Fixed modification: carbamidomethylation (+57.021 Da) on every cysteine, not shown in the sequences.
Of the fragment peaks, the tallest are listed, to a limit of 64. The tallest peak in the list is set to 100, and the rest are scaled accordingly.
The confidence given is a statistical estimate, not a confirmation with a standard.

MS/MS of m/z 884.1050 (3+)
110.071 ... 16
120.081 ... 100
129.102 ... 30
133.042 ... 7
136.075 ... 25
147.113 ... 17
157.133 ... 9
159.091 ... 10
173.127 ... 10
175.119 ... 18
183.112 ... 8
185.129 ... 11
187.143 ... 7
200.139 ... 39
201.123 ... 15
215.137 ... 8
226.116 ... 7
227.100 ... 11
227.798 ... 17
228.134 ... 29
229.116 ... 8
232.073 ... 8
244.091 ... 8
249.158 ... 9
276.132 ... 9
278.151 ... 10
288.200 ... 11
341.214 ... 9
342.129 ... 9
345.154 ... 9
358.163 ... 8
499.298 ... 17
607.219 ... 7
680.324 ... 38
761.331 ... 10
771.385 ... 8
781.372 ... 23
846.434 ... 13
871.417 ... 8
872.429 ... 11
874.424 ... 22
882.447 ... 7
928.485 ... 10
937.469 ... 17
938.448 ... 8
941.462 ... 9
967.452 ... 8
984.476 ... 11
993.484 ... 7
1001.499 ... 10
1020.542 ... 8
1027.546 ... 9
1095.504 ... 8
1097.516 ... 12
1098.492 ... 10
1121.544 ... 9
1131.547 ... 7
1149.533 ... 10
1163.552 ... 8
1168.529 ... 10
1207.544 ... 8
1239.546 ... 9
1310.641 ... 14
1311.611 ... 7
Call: NILSNVDDILAATAAACGVTPSDFSK, 90%
PTMs: only the fixed ones
Formula: C113H184N30O41S
Theoretical neutral mass: 2649.2956 Da
Precursor error: -0.9 ppm
Matched intensity: 38%
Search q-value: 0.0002
Order taken from the database: N1-I2, S4-D8, I9-A15, A16-C17, G18-V19, P21-S25
Annotated peaks: 120.081 (imm. F); 129.102 (y1-18); 133.042 (imm. C(cam)); 147.113 (y1); 200.139 (a2); 228.134 (b2); 341.214 (b3); 680.324 (y6); 781.372 (y7); 871.417 (b8); 937.469 (y9); 1168.529 (y11)

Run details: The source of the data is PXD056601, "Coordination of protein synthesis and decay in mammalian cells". The specimen is from Mus musculus. Proteins were proteolysed with trypsin. Fragmentation by HCD; spectra measured on Orbitrap Exploris 480.